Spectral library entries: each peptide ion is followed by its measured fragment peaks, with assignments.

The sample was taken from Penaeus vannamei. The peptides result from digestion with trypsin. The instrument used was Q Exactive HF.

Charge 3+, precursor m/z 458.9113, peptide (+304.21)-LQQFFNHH
101.071,50 (immonium Q)
110.072,57 (immonium H)
129.066,10
132.102,14
136.076,9
143.101,19
143.110,10
145.100,35
152.608,7
153.109,88
156.077,54 (y1)
163.111,10
201.182,18
219.193,20
240.096,9
252.109,16
275.124,28 (y2-H2O)
293.136,16 (y2)
304.230,7
305.210,44 (tag ion)
390.299,11 (a1)
399.177,12 (internal FNH)
404.278,16
407.178,14 (y3)
418.294,100 (b1)
436.251,14
451.315,34
518.238,8
519.306,36
531.377,10
546.351,31 (b2)
550.383,10
554.247,14 (y4)
564.312,24
590.377,10
614.381,7
673.380,50
674.401,18 (b3)
677.390,11
701.312,10 (y5)
Certainty: very strong, 99%

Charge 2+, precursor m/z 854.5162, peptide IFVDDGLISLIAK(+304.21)
110.072,16
136.076,12
143.099,17
145.099,20
201.183,47
219.193,55
233.165,69 (a2)
253.080,21
261.160,73 (b2)
286.139,26 (internal DGL)
288.083,20 (internal DDG)
305.210,24 (tag ion)
362.174,12 (internal FVD)
370.161,15
399.227,14 (internal DGLI)
401.167,36 (internal DDGL)
415.198,13
417.250,14
451.318,91 (y1)
452.266,24
481.753,50
482.261,13
499.202,21
500.238,12
508.341,15
511.232,12
514.252,19
522.355,100 (y2)
538.295,22
548.238,13
570.240,26
617.377,12
619.309,13 (a6)
635.440,50 (y3)
647.304,17 (b6)
748.527,21 (y4)
835.556,84 (y5)
948.642,48 (y6)
962.504,24
1075.582,21
Certainty: very strong, 99%

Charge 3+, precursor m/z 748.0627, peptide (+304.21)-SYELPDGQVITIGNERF
110.072,20
130.065,11
136.076,33 (immonium Y)
141.093,13
145.099,15
147.110,13
159.091,14
160.087,11
175.119,14
187.144,17 (internal IT-CO)
197.129,10 (internal IT-H2O)
201.183,25
203.183,14
213.087,27 (internal PD)
215.140,13 (internal IT)
219.193,22
221.194,16
253.079,25
270.108,13 (internal PDG)
287.135,32
305.208,17
322.187,11 (y2)
323.221,13
380.156,10
392.241,12 (b1)
398.167,49 (internal PDGQ)
418.293,10
436.246,17
451.314,37
555.306,14 (b2)
622.294,59 (y5)
648.324,14
684.349,68 (b3)
735.378,29 (y6)
769.440,11 (a4)
797.433,100 (b4)
836.427,64 (y7)
949.512,48 (y8)
1048.580,12 (y9)
1194.592,29 (b8)
Certainty: very strong, 99%